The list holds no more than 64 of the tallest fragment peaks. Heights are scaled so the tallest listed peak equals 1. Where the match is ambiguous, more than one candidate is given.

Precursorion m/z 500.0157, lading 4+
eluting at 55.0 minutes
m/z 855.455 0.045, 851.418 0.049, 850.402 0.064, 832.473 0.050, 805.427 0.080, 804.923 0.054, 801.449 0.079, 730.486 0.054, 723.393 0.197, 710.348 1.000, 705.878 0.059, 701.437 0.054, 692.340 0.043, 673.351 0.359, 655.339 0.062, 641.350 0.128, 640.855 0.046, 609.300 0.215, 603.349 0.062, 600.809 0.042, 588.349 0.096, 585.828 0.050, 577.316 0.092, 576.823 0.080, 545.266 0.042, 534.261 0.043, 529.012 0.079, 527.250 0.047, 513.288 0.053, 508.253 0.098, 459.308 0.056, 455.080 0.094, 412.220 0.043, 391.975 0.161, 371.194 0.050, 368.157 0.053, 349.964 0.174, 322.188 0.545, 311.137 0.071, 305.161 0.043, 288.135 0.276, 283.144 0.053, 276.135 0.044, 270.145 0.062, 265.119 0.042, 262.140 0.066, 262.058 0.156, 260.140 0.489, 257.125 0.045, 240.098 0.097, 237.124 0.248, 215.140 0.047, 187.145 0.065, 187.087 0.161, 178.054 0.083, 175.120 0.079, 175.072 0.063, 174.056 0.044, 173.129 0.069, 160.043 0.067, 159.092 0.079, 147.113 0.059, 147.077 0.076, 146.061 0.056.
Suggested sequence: SSLTYFQQQLKPGKEDK
P(correct): 0.99
Competing matches: none found
Modifications: none
Formula: C89H141N23O29
Error: +3.6 ppm
Explained intensity: 32%
Bond coverage: 10 of 16
Source protein: Lysine-specific demethylase 2B (KDM2B, Q8NHM5)
Protein positions: 847-863
Neutral mass: 1996.034 Da
Stretches of unproven order: F6-Q7, Q8-L10, P12-G13, K14-E15
Interpreted peaks:
ion	m/z
y_4^2	260.140
y_6	673.351
y_12^2	723.393
y_11-NH3^2	641.350
y_10-NH3^2	577.316
y_13^2 13C	805.427
y_10-H2O^2	576.823
y_7	801.449
a_2	147.077
y_2	262.140
b_2	175.072
b_3-H2O	270.145
y_6-H2O	655.339
y_1	147.113
y_13^2	804.923
y_9-NH3^2	513.288
b_4-H2O	371.194
y_10^2	585.828
int(PGKED)	527.250
y_11-H2O^2	640.855
y_14^2	855.455
b_5-H2O	534.261
int(PGKE)	412.220

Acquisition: The sample under study is from Homo sapiens. Nuclear extracts incubated with immobilised DNA baits; on-bead digestion, direct dimethyl labeling (forward/reverse swap) or label-free; nuclear proteomes by FASP with SAX fractionation and UPS2 spike-in; Q Exactive LC-MS/MS. Conditions of this sample: treatment: SP1 motif DNA; method: label-free; reduction/alkylation: DTT and iodoacetamide. Protease used: trypsin. How were the ions fragmented? By HCD.